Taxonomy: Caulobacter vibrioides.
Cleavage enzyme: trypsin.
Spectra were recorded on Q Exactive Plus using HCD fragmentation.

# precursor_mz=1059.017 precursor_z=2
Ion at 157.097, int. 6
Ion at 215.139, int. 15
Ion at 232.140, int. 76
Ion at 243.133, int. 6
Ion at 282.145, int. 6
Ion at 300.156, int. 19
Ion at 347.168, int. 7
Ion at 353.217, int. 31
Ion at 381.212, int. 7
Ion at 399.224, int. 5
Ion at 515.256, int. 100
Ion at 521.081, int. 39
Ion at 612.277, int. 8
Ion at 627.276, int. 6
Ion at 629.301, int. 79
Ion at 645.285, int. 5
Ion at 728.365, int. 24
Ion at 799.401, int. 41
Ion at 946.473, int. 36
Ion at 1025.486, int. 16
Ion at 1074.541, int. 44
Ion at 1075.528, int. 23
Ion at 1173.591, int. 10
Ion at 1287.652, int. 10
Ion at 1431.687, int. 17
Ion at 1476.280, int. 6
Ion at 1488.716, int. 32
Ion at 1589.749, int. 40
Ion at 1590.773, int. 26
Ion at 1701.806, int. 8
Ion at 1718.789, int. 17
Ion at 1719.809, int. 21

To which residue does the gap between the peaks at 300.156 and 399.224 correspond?
Observed 99.068, residue mass 99.068, matched to valine (V).

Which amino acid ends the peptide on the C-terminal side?
It is arginine (R).

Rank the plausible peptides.
- EIGVETGGSNVQFAVNPADGR, probability 0.99

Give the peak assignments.
157.097 GV internal, 215.139 a2, 232.140 y2, 243.133 b2, 282.145 b3-H2O, 300.156 b3, 347.168 y3, 381.212 b4-H2O, 399.224 b4, 515.256 y5, 612.277 y6-NH3, 629.301 y6, 728.365 y7, 799.401 y8, 946.473 y9, 1025.486 b11-H2O, 1074.541 y10, 1173.591 y11, 1287.652 y12, 1431.687 y14, 1488.716 b15, 1589.749 y16, 1701.806 y17-NH3, 1718.789 y17

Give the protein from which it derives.
Carbamoyl phosphate synthase large chain (carB, Q9A4D6), residues 274 to 294.